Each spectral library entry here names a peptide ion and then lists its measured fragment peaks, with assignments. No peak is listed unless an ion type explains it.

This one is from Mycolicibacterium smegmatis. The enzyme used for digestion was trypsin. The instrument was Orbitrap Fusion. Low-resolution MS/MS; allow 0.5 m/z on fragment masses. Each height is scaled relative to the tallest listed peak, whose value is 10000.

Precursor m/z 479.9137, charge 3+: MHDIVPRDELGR
• 585.56/10000 <y10++>
• 436.41/7403 <y11+++>
• 527.91/7080 <y9++>
• 175.09/5146 <y1+>
• 269.15/3966 <b2+>
• 654.00/3633 <y11++>
• 384.19/3049 <b3+>
• 215.18/2027 <y2-NH3+>
• 173.13/2005 <y3++>
• 421.77/1878 <y7++>
• 471.35/1862 <y8++>
• 241.14/1489 <a2+>
Est. probability: 99%

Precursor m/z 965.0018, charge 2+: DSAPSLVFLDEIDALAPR
• 1259.66/10000 <y11+>
• 527.32/6235 <y5+>
• 1260.72/5430 <y11+ iso1>
• 185.17/4766 <b2-H2O+>
• 1112.65/4229 <y10+>
• 343.18/3315 <y3+>
• 999.54/3286 <y9+>
• 884.52/2954 <y8+>
• 272.27/2888 <y2+>
• 1113.57/2839 <y10+ iso1>
• 256.13/2715 <b3-H2O+>
• 175.16/2380 <y1+>
• 1358.74/2228 <y12+>
• 553.37/1819 <b6-H2O+>
• 456.33/1812 <y4+>
• 440.27/1680 <b5-H2O+>
• 1000.69/1655 <y9+ iso1>
• 528.27/1456 <y5+ iso1>
Est. probability: 99%

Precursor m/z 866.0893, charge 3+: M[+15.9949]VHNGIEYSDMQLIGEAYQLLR
• 949.56/10000 <y8+>
• 950.52/5708 <y8+ iso1>
• 1062.61/4055 <y9+>
• 175.17/2421 <y1+>
• 136.08/2333 <immonium Y>
• 797.36/2316 <b7+>
• 1175.74/2292 <y10+>
• 1162.49/2284 <b10+>
• 892.52/2170 <y7+>
• 763.45/2167 <y6+>
• 1063.63/2064 <y9+ iso1>
• 1163.50/1820 <b10+ iso1>
• 692.39/1808 <y5+>
• 581.64/1473 <b10++>
• 1176.74/1230 <y10+ iso1>
• 668.33/1229 <b6+>
• 288.22/1161 <y2+>
• 960.36/1107 <b8+>
• 401.32/1081 <y3+>
• 529.30/1055 <y4+>
• 711.47/950 <b12++>
• 384.14/892 <b3+>
• 798.43/889 <b7+ iso1>
• 247.04/888 <b2+>
• 764.53/825 <y6+ iso1>
• 555.18/791 <b5+>
• 640.38/783 <a6+>
• 693.34/765 <y5+ iso1>
• 961.43/732 <b8+ iso1>
• 219.15/716 <a2+>
• 399.39/715 <b7++>
Est. probability: 99%